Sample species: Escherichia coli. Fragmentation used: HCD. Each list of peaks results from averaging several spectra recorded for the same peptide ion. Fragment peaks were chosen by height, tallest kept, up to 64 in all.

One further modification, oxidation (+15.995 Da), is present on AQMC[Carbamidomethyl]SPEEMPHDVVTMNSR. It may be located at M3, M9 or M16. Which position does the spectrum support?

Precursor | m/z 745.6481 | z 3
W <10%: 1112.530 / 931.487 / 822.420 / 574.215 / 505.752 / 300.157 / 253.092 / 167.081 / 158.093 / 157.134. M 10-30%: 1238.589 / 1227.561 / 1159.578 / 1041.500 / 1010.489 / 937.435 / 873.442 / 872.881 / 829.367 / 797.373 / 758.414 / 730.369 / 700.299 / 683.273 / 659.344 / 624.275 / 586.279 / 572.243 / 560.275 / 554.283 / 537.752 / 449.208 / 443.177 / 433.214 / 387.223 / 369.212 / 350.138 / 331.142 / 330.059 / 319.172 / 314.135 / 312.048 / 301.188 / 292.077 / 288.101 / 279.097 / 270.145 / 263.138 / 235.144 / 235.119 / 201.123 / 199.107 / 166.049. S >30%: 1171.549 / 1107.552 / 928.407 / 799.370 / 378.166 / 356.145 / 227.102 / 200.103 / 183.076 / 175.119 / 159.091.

The site is M16: AQMC[Carbamidomethyl]SPEEMPHDVVTM[Oxidation]NSR. The assignment to M16 agrees with y9++ at 537.752, y8 at 937.435 and y10 at 1171.549, while the assignment to M9 does not. What is seen for y14++ at 829.367, y8 at 937.435 and y10 at 1171.549 fits M16 and does not fit M3.

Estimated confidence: firm
Annotated peaks: y1 (175.119), y5 (624.275), y7 (822.420), y8 (937.435), y9++ (537.752), y10 (1171.549), y10++ (586.279), y14++ (829.367), y15++ (872.881), b2 (200.103), b3 (331.142), y1-NH3 (158.093), y5-CH4SO (560.275), y6-CH4SO (659.344), y7-CH4SO (758.414), y8-CH4SO (873.442), y9-CH4SO (1010.489), y9-CH4SO++ (505.752), y10-CH4SO (1107.552), y10-CH4SO++ (554.283), y11-CH4SO (1238.589), y14-CH4SO++ (797.373), b2-NH3 (183.076), int SPE (314.135), int PEE (356.145), int SPEE (443.177), int PHDV (449.208)